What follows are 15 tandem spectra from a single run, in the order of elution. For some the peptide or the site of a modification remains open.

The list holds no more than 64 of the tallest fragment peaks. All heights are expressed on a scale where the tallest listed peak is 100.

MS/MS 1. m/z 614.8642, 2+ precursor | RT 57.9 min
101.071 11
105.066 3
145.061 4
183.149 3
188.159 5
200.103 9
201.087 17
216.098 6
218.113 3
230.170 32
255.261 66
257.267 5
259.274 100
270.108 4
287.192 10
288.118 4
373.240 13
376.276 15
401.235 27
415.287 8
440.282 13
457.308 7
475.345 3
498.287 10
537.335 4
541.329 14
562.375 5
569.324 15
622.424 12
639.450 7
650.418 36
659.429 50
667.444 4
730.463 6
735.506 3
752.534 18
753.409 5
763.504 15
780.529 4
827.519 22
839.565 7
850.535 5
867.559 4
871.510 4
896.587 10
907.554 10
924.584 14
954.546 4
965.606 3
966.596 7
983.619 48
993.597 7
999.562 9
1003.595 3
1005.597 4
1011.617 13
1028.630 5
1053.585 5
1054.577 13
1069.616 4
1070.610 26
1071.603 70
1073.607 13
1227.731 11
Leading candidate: [TMT6plex]-ARPIISGSQA, 99%
Mods: a TMT 6/10/11-plex tag on the N-terminus
Monoisotopic mass: 1227.7138 Da
Peak annotations:
mz,ion
101.07,Imm-Q
200.10,y(2)-18
201.09,y(2)-17
218.11,y(2)
230.17,whole tag
288.12,y(3)-17
440.28,b(2)-17
457.31,b(2)
537.34,b(3)-17
639.45,a(4)
650.42,b(4)-17
667.44,b(4)
752.53,a(5)
763.50,b(5)-17
780.53,b(5)
839.57,a(6)
850.54,b(6)-17
867.56,b(6)
896.59,a(7)
907.55,b(7)-17
924.58,b(7)
983.62,a(8)
993.60,b(8)-18
1011.62,b(8)

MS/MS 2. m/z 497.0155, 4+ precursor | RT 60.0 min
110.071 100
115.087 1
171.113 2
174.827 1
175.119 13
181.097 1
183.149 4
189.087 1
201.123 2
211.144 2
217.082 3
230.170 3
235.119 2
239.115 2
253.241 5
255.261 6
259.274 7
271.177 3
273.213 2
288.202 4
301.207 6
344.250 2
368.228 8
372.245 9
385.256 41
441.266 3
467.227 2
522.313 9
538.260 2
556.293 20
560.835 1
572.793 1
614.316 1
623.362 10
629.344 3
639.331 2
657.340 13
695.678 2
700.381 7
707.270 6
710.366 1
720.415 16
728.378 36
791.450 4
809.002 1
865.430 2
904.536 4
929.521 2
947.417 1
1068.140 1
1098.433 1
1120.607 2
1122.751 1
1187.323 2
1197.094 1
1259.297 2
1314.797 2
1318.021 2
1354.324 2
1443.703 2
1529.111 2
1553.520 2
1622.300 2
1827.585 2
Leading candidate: [TMT6plex]-AAS[Dehydrated]DTAHTDLAPTHPIR, 80% / [TMT6plex]-AASD[Dehydrated]TAHTDLAPTHPIR, 5%
The peaks do not settle the modification site.
Peak annotations, taking the likeliest candidate:
mz,ion
110.07,Imm-H
175.12,y(1)
183.15,int(PI-28)
189.09,int(DT-28)
211.14,int(PI)
217.08,int(DT)
230.17,whole tag
235.12,int(HP)
239.12,int(HT)
271.18,y(2)-17
273.21,a(1)
288.20,y(2)
301.21,b(1)
344.25,a(2)
368.23,y(3)-17
372.25,b(2)
385.26,y(3)
441.27,b(3)
467.23,int(HTDL)
522.31,y(4)
556.29,b(4)
623.36,y(5)
629.34,y(11)^2
639.33,b(5)-18
657.34,b(5)
700.38,a(6)
710.37,b(6)-18
720.42,y(6)
728.38,b(6)
791.45,y(7)
865.43,b(7)
904.54,y(8)
1120.61,y(10)

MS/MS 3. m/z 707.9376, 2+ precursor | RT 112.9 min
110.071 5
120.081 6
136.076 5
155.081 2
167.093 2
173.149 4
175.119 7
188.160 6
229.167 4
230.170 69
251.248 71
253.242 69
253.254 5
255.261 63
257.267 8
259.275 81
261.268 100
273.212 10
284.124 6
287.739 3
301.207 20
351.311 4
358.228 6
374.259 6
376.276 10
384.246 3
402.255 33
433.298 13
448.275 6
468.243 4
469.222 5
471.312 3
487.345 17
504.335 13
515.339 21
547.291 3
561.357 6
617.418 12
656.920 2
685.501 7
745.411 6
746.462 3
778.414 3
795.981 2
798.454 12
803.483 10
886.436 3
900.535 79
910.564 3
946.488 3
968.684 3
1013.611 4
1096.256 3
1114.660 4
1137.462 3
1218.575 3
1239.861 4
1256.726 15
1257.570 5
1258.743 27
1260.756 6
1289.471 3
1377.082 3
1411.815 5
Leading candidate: [TMT6plex]-ATLPGELAGK[TMT6plex], 99%
Mods: a TMT 6/10/11-plex tag on the N-terminus and a TMT 6/10/11-plex tag on K10
Monoisotopic mass: 1413.8597 Da
Peak annotations:
mz,ion
230.17,whole tag
273.21,a(1)
284.12,int(PGE)
301.21,b(1)
374.26,a(2)
376.28,y(1)
384.25,b(2)-18
402.26,b(2)
433.30,y(2)
468.24,int(PGELA)
487.35,a(3)
504.34,y(3)
515.34,b(3)
617.42,y(4)
746.46,y(5)
798.45,b(6)
803.48,y(6)
900.54,y(7)
1013.61,y(8)
1114.66,y(9)

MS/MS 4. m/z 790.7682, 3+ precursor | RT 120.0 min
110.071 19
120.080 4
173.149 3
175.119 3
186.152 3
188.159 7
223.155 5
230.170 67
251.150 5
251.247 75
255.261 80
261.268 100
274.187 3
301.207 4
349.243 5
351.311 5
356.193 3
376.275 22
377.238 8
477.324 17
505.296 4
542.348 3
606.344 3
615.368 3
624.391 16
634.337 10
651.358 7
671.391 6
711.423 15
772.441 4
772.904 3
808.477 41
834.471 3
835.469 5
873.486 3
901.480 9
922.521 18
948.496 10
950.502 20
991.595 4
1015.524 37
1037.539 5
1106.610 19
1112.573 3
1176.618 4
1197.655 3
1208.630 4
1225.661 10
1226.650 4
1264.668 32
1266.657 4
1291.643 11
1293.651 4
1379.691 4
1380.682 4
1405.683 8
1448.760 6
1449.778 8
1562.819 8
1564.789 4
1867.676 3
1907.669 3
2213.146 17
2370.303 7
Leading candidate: [TMT6plex]-FQEK[TMT6plex]N[Deamidated]GGLDNPSFTK[TMT6plex], 99%
Mods: a TMT 6/10/11-plex tag on the N-terminus, a TMT 6/10/11-plex tag on K4, deamidation on N5 and a TMT 6/10/11-plex tag on K15
Monoisotopic mass: 2369.2836 Da
Peak annotations:
mz,ion
120.08,Imm-F
230.17,whole tag
349.24,a(1)
376.28,y(1)
377.24,b(1)
477.32,y(2)
505.30,b(2)
606.34,a(3)
615.37,int(QEK[TMT6plex])
624.39,y(3)
634.34,b(3)
711.42,y(4)
772.90,b(10)-18^2
808.48,y(5)
922.52,y(6)
991.60,b(4)
1037.54,y(7)
1106.61,b(5)
1264.67,y(10)
1379.69,y(11)
1448.76,b(9)
1562.82,b(10)

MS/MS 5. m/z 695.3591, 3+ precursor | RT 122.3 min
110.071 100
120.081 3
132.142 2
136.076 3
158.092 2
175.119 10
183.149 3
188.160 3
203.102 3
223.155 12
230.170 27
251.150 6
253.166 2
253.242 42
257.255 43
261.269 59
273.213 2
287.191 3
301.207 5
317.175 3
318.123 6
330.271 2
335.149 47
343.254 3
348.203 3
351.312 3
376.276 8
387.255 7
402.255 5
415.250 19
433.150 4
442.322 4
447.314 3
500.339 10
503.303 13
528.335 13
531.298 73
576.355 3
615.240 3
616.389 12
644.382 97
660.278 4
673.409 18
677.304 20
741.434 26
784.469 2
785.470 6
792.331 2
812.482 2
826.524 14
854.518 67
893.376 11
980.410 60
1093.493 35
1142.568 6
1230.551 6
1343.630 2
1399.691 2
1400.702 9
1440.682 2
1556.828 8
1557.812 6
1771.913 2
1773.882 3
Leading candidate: [TMT6plex]-ATEIPLHISTDNLN[Deamidated]C[Carbamidomethyl]R, 99%
Mods: a TMT 6/10/11-plex tag on the N-terminus, deamidation on N14 and carbamidomethylation on C15
Monoisotopic mass: 2083.0571 Da
Peak annotations:
mz,ion
110.07,Imm-H
158.09,y(1)-17
175.12,y(1)
223.16,int(LH-28)
230.17,whole tag
251.15,int(LH)
273.21,a(1)
301.21,b(1)
318.12,y(2)-17
335.15,y(2)
348.20,int(PLH)
402.26,b(2)
433.15,y(3)-17
503.30,a(3)
531.30,b(3)
616.39,a(4)
644.38,b(4)
660.28,y(5)-17
677.30,y(5)
741.43,b(5)
792.33,y(6)
826.52,a(6)
854.52,b(6)
893.38,y(7)
980.41,y(8)
1093.49,y(9)
1230.55,y(10)
1343.63,y(11)
1440.68,y(12)

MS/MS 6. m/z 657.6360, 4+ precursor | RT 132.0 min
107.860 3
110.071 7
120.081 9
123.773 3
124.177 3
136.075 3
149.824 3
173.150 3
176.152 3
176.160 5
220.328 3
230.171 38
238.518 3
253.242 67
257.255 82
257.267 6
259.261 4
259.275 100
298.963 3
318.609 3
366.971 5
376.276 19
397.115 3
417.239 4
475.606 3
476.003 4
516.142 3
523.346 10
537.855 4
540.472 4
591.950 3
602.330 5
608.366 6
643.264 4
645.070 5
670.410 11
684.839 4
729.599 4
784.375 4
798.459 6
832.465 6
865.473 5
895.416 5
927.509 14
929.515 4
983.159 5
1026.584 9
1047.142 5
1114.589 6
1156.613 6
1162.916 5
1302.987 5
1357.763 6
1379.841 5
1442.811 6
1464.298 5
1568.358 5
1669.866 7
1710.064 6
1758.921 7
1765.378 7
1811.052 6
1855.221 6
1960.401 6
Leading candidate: [TMT6plex]-VK[TMT6plex]N[Deamidated]GEEQK[TMT6plex]VEQFFK[TMT6plex], 75%
Peak annotations:
mz,ion
120.08,Imm-F
230.17,whole tag
376.28,y(1)
523.35,y(2)
670.41,y(3)
798.46,y(4)
927.51,y(5)
1026.58,y(6)

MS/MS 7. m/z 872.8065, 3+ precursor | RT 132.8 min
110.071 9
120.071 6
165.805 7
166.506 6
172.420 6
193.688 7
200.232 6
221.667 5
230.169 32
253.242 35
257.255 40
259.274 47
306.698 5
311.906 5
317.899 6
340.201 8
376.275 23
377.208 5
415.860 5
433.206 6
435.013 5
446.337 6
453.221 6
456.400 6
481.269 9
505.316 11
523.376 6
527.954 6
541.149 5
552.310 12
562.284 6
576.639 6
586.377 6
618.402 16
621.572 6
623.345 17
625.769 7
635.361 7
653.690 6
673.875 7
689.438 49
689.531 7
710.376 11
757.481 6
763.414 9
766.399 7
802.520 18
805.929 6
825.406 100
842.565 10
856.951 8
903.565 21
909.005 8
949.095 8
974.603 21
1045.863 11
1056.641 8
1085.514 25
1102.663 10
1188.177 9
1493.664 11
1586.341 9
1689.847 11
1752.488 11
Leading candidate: [TMT6plex]-GH[Carbamidomethyl]AASDPYTAGSLQATLALEK[TMT6plex], 75%
Peak annotations:
mz,ion
110.07,Imm-H
230.17,whole tag
376.28,y(1)
433.21,int(PYTA)
481.27,b(2)
505.32,y(2)
552.31,b(3)
618.40,y(3)
623.35,b(4)
689.44,y(4)
710.38,b(5)
802.52,y(5)
825.41,b(6)
903.57,y(6)
974.60,y(7)
1085.51,b(8)
1102.66,y(8)

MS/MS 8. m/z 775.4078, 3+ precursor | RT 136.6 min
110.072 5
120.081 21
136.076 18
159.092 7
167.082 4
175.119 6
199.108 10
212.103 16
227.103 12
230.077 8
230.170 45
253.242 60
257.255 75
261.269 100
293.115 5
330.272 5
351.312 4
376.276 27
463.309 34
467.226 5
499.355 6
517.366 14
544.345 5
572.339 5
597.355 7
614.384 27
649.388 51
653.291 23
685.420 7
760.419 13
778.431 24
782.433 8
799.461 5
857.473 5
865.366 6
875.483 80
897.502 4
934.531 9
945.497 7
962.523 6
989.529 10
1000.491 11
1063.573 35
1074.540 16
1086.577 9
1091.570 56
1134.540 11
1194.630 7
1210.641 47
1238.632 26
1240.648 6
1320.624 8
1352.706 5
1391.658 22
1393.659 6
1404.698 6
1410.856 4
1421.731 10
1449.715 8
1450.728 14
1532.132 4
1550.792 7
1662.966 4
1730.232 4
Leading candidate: [TMT6plex]-IRN[Deamidated]GQYEFPNPEWSK[TMT6plex], 99%
Mods: a TMT 6/10/11-plex tag on the N-terminus, deamidation on N3 and a TMT 6/10/11-plex tag on K15
Monoisotopic mass: 2323.2003 Da
Peak annotations:
mz,ion
120.08,Imm-F
136.08,Imm-Y
159.09,Imm-W
199.11,int(PE-28)
212.10,int(PN)
227.10,int(PE)
230.17,whole tag
293.12,int(YE)
376.28,y(1)
463.31,y(2)
499.36,b(2)
597.36,b(3)-17
614.38,b(3)
649.39,y(3)
760.42,y(4)-18
778.43,y(4)
782.43,b(5)-17
799.46,b(5)
857.47,y(5)-18
875.48,y(5)
934.53,a(6)
945.50,b(6)-17
962.52,b(6)
989.53,y(6)
1063.57,a(7)
1074.54,b(7)-17
1086.58,y(7)
1091.57,b(7)
1210.64,a(8)
1238.63,b(8)

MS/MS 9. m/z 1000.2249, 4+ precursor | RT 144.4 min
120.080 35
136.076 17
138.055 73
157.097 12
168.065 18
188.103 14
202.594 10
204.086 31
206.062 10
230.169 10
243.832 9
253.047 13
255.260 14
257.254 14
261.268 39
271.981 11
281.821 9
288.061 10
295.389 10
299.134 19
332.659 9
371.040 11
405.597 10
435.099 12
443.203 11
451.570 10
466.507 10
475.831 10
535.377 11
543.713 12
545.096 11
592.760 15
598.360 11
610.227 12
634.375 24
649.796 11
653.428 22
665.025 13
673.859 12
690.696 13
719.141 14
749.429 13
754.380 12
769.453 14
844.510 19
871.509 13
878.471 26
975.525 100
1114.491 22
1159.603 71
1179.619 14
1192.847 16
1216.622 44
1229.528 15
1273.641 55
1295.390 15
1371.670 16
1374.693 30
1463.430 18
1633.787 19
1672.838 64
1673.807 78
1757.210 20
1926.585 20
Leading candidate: [TMT6plex]-RGPIGP[Oxidation]SGPP[Oxidation]GYC[Carbamidomethyl]EFC[Carbamidomethyl]NFAP[Oxidation]GQTGGP[Oxidation]APEYIQLGR, 20% / [TMT6plex]-RGPIGPSGP[Oxidation]P[Oxidation]GYC[Carbamidomethyl]EFC[Carbamidomethyl]NFAP[Oxidation]GQTGGP[Oxidation]APEYIQLGR, 15%
The peaks do not settle the modification site.
Peak annotations, taking the likeliest candidate:
mz,ion
120.08,Imm-F
136.08,Imm-Y
230.17,whole tag
299.13,int(P[Oxidation]GQ)
653.43,b(4)
749.43,y(6)
878.47,y(7)
975.53,y(8)
1159.60,y(10)
1216.62,y(11)
1273.64,y(12)
1374.69,y(13)
1672.84,y(16)

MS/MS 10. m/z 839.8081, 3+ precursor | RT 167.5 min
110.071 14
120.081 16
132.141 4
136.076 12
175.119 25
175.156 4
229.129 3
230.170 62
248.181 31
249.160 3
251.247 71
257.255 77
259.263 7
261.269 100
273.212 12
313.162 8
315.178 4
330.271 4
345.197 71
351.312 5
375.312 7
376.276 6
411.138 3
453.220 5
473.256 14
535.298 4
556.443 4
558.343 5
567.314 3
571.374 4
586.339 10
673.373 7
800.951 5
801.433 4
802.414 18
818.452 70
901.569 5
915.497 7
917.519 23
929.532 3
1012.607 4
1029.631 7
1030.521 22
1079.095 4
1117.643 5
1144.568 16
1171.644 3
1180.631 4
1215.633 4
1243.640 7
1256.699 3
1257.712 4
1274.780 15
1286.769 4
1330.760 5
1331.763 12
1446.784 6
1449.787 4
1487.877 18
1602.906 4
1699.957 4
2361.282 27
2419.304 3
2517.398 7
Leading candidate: [TMT6plex]-N[Deamidated]QLSELDNVK[TMT6plex]VPSVFAAAR, 99%
Mods: a TMT 6/10/11-plex tag on the N-terminus, deamidation on N1 and a TMT 6/10/11-plex tag on K10
Monoisotopic mass: 2516.4004 Da
Peak annotations:
mz,ion
120.08,Imm-F
175.12,y(1)
229.13,y(2)-17
230.17,whole tag
345.20,b(1)
473.26,b(2)
535.30,y(5)
558.34,a(3)
571.37,int(NVK[TMT6plex])
586.34,b(3)
673.37,b(4)
800.95,b(10)^2
802.41,b(5)
818.45,y(8)
915.50,b(6)
917.52,y(9)
1030.52,b(7)
1144.57,b(8)
1215.63,a(9)
1243.64,b(9)
1274.78,y(10)
1487.88,y(12)
1602.91,y(13)
1699.96,b(11)
2517.40,p

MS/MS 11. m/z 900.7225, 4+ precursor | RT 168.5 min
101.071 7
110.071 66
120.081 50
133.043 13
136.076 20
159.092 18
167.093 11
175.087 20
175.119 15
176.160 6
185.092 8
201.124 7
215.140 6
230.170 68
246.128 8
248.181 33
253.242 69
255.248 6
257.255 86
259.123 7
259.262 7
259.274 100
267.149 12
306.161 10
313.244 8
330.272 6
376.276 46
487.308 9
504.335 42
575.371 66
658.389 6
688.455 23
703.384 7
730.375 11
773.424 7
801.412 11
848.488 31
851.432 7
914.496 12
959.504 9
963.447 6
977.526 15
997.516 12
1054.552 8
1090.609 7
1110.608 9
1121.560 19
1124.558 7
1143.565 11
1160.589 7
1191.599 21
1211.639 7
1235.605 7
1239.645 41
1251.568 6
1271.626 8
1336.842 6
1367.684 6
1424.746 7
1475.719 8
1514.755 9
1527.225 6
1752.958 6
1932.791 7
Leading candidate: FFTK[TMT6plex]DELEPC[Carbamidomethyl]K[TMT6plex]DAINDQLEC[Carbamidomethyl]LAQK[TMT6plex], 90%
Mods: a TMT 6/10/11-plex tag on K4, carbamidomethylation on C10, a TMT 6/10/11-plex tag on K11, carbamidomethylation on C20 and a TMT 6/10/11-plex tag on K24
Monoisotopic mass: 3598.8620 Da
Peak annotations:
mz,ion
101.07,Imm-Q
120.08,Imm-F
133.04,Imm-C(cam)
230.17,whole tag
267.15,a(2)
376.28,y(1)
487.31,y(2)-17
504.34,y(2)
575.37,y(3)
688.46,y(4)
703.38,int(TK[TMT6plex]DE)
730.38,int(PC[Carbamidomethyl]K[TMT6plex]D)
801.41,int(PC[Carbamidomethyl]K[TMT6plex]DA)
848.49,y(5)
914.50,int(PC[Carbamidomethyl]K[TMT6plex]DAI)
959.50,y(6)-18
977.53,y(6)
997.52,b(6)
1090.61,y(7)
1110.61,b(7)
1191.60,b(16)^2
1239.65,b(8)
1367.68,b(19)-18^2

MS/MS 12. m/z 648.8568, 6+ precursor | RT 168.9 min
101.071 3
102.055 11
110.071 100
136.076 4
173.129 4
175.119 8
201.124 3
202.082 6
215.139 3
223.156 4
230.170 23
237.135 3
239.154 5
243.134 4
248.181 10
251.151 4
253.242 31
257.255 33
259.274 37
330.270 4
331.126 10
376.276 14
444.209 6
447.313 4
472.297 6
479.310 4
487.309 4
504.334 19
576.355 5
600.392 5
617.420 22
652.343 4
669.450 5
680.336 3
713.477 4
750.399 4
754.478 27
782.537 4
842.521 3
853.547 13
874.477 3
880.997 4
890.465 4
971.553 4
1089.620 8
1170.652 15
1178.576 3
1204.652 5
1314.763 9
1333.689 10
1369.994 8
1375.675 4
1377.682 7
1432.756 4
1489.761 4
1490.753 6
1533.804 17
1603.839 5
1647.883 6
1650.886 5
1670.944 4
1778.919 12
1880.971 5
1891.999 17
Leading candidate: [TMT6plex]-GK[TMT6plex]PNWEHLNDELHVLLTVEDTANRAEAK[TMT6plex] as its M+1 isotope, 90%
Mods: a TMT 6/10/11-plex tag on the N-terminus, a TMT 6/10/11-plex tag on K2 and a TMT 6/10/11-plex tag on K28
Monoisotopic mass: 3886.0946 Da
Peak annotations:
mz,ion
102.06,Imm-E
110.07,Imm-H
230.17,whole tag
376.28,y(1)
447.31,y(2)
576.36,y(3)
971.55,y(7)-17
1089.62,y(8)
1204.65,y(9)
1333.69,y(10)
1432.76,y(11)
1533.80,y(12)
1778.92,b(11)
1892.00,b(12)

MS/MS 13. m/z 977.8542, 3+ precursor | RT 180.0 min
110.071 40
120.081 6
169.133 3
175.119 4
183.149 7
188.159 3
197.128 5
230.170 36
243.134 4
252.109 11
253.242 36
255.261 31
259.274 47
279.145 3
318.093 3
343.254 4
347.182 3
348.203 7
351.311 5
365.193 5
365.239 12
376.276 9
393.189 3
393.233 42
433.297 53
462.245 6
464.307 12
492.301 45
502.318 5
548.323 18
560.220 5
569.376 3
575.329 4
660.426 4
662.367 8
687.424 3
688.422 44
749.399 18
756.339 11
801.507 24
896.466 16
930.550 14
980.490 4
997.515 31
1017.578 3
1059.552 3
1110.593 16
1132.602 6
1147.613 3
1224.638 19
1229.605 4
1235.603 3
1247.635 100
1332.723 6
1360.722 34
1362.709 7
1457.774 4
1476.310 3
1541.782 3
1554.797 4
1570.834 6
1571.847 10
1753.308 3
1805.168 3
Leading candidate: [TMT6plex]-YVPVLESDDIPIHNITFSNN[Deamidated]GK[TMT6plex], 99%
Mods: a TMT 6/10/11-plex tag on the N-terminus, deamidation on N20 and a TMT 6/10/11-plex tag on K22
Monoisotopic mass: 2930.5431 Da
Peak annotations:
mz,ion
110.07,Imm-H
120.08,Imm-F
169.13,int(VP-28)
197.13,int(VP)
230.17,whole tag
243.13,int(LE)
252.11,int(HN)
318.09,int(SDD)
348.20,int(PIH)
365.19,int(IHN)
365.24,a(1)
376.28,y(1)
393.23,b(1)
433.30,y(2)
462.25,int(PIHN)
464.31,a(2)
492.30,b(2)
548.32,y(3)
575.33,int(PIHNI)
660.43,a(4)
662.37,y(4)
688.42,b(4)
749.40,y(5)
801.51,b(5)
896.47,y(6)
930.55,b(6)
980.49,y(7)-17
997.52,y(7)
1017.58,b(7)
1110.59,y(8)
1132.60,b(8)
1224.64,y(9)
1247.64,b(9)
1332.72,a(10)
1360.72,b(10)
1457.77,b(11)
1554.80,y(12)-17
1571.85,y(12)

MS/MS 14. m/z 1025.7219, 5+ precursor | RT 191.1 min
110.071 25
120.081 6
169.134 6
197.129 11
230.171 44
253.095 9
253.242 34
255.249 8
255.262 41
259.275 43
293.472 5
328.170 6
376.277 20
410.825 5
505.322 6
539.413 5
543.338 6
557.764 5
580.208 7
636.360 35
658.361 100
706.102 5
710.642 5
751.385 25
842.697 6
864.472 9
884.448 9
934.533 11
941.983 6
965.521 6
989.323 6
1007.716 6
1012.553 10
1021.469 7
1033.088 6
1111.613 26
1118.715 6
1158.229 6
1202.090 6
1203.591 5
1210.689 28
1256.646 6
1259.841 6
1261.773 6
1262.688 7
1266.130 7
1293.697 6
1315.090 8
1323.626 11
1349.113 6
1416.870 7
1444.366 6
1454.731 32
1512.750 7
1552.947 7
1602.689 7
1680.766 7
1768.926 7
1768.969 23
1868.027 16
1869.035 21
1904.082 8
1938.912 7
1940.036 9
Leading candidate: [TMT6plex]-AELDPEK[TMT6plex]LDEAVVPVMFHDEETDEDK[TMT6plex]PTGSFTIDMEK[TMT6plex] as its M+1 isotope, 90%
Mods: a TMT 6/10/11-plex tag on the N-terminus, a TMT 6/10/11-plex tag on K7, a TMT 6/10/11-plex tag on K26 and a TMT 6/10/11-plex tag on K37
Monoisotopic mass: 5122.5702 Da
Peak annotations:
mz,ion
110.07,Imm-H
120.08,Imm-F
230.17,whole tag
328.17,int(PVM)
376.28,y(1)
505.32,y(2)
543.34,b(3)
636.36,y(3)
658.36,b(4)
751.39,y(4)
864.47,y(5)
884.45,b(6)
934.53,b(13)^2
965.52,y(6)
1256.65,y(9)
1454.73,y(11)
1768.97,b(12)
1868.03,b(13)
1869.04,b(13) iso1

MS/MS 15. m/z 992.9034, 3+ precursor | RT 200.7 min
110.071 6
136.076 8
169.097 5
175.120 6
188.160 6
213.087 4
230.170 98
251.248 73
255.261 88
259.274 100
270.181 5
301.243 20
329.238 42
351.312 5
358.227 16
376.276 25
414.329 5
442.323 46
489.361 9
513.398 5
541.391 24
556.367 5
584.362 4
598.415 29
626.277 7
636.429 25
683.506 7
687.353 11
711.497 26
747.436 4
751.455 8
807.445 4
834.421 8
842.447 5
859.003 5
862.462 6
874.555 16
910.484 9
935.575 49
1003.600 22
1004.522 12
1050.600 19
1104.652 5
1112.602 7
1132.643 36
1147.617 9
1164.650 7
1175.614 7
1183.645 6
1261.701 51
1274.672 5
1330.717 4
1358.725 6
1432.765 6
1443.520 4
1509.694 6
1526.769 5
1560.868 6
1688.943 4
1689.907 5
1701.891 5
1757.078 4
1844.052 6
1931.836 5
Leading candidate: [TMT6plex]-VLVGLYEEPEK[TMT6plex]PNN[Deamidated]ALDFLK[TMT6plex], 98%
Mods: a TMT 6/10/11-plex tag on the N-terminus, a TMT 6/10/11-plex tag on K11, deamidation on N14 and a TMT 6/10/11-plex tag on K20
Monoisotopic mass: 2975.6828 Da
Peak annotations:
mz,ion
136.08,Imm-Y
230.17,whole tag
270.18,int(LVG)
301.24,a(1)
329.24,b(1)
376.28,y(1)
414.33,a(2)
442.32,b(2)
489.36,y(2)
513.40,a(3)
541.39,b(3)
584.36,int(PEK[TMT6plex])
598.42,b(4)
626.28,int(PNN[Deamidated]ALD)
636.43,y(3)
683.51,a(5)
711.50,b(5)
751.46,y(4)
874.56,b(6)
910.48,int(PEK[TMT6plex]PNN[Deamidated])
935.58,y(6)
1003.60,b(7)
1050.60,y(7)
1104.65,a(8)
1132.64,b(8)
1147.62,y(8)-17
1164.65,y(8)
1261.70,y(9)

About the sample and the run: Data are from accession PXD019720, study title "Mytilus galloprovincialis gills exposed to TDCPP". The sample was taken from Mytilus galloprovincialis. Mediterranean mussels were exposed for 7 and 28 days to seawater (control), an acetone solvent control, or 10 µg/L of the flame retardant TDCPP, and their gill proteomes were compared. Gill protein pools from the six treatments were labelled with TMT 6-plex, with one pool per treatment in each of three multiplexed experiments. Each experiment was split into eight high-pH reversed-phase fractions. Protease for the digest: trypsin. MS/MS acquired on LTQ Orbitrap Elite.